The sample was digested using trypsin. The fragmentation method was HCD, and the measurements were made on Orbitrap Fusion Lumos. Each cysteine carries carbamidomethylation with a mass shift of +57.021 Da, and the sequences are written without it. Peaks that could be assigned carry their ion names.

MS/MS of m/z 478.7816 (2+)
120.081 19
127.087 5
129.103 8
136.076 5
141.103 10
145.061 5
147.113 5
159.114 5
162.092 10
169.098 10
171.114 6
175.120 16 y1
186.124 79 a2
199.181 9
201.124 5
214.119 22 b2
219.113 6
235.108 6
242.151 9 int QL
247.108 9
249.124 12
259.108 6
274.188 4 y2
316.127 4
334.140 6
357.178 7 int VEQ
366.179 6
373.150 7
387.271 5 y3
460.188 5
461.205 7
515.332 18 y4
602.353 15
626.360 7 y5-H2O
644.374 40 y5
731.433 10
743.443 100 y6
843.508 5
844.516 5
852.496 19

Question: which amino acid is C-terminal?
Arginine, R.

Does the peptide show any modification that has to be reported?
None to report.

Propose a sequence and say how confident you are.
NVVEQLVR
Confidence in the match: 0.99

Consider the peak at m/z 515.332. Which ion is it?
m/z 515.332 corresponds to y4, i.e. the last 4 residues (QLVR), charge 1+.

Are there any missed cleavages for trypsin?
No site was missed.

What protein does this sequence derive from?
Glycolate oxidase 1 (GLO1, Q9LRR9), residues 135 to 142; the same sequence is also encoded elsewhere (other genes: 4).

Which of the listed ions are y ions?
y1, y2, y3, y4, y5 and y6.